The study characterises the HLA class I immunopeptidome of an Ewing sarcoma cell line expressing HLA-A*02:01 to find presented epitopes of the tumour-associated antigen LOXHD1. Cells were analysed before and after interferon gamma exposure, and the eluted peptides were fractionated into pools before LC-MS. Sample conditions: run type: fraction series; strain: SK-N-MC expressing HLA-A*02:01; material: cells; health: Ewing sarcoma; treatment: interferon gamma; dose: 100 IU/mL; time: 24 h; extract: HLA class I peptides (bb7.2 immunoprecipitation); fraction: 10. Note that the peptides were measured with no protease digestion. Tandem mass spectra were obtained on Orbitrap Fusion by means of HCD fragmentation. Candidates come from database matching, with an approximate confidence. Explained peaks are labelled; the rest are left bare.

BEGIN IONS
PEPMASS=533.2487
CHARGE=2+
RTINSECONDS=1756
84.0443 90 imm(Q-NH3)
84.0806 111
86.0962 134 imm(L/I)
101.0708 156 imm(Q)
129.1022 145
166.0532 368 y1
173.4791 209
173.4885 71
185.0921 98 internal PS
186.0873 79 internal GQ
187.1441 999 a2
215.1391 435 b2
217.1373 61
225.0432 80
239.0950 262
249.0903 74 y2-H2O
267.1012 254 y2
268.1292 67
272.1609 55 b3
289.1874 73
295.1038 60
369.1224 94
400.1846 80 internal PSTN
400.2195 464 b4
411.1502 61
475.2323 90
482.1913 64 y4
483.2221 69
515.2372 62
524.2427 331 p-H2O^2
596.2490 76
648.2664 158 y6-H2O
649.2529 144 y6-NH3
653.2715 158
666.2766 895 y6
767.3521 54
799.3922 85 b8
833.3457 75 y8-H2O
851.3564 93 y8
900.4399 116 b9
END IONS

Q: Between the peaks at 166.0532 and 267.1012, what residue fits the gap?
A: The gap amounts to 101.0480; the matching residue is threonine (T) at residue mass 101.0477.

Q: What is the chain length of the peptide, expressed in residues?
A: Number of residues: 10.

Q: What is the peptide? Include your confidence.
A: TIGQPSTNTM(+15.99)
Probability: 0.99

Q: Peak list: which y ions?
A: y1, y2, y4, y6 and y8.

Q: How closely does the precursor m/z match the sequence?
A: Calc. m/z 533.2477, error +1.9 ppm.

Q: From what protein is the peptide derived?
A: Nuclear pore complex protein Nup98-Nup96 (NUP98, P52948), residues 307 to 316.